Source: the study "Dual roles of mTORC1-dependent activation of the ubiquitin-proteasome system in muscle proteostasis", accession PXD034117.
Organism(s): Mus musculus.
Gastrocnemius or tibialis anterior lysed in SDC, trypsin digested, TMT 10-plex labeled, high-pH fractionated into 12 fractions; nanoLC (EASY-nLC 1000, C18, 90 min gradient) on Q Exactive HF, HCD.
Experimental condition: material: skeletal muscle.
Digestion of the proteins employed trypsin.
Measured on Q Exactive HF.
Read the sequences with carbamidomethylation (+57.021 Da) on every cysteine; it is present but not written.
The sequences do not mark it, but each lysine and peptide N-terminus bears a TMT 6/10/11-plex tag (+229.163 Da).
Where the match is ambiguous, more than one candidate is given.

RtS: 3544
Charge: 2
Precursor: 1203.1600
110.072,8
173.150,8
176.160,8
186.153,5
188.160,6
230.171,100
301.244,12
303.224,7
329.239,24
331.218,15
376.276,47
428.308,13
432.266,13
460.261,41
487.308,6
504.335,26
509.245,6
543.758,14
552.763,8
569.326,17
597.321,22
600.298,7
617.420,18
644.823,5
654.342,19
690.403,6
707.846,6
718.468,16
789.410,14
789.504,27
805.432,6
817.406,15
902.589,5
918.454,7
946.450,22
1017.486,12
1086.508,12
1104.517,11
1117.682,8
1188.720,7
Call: TEHGYEASIAGSAIATLQK
Est. probability: 0.99
Next best: none in contention
Modifications: only the fixed ones; Molecular formula: C100[13C]8H175N25[15N]2O34; Precursor error: +2.1 ppm; Share of listed intensity explained: 82%; Measured neutral mass: 2404.305 Da; Order not fixed by the main ion series: G11-A13
Explained peaks: 110.072 imm. H, 230.171 intact tag, 303.224 a(1), 331.218 b(1), 376.276 y(1), 432.266 a(2), 460.261 b(2), 487.308 y(2)-NH3, 504.335 y(2), 569.326 a(3), 597.321 b(3), 600.298 b(9)-H2O^2, 617.420 y(3), 644.823 b(10)^2, 654.342 b(4), 707.846 b(12)-H2O^2, 718.468 y(4), 789.410 a(5), 789.504 y(5), 817.406 b(5), 902.589 y(6), 918.454 a(6), 946.450 b(6), 1017.486 b(7), 1086.508 b(8)-H2O, 1104.517 b(8), 1117.682 y(9), 1188.720 y(10)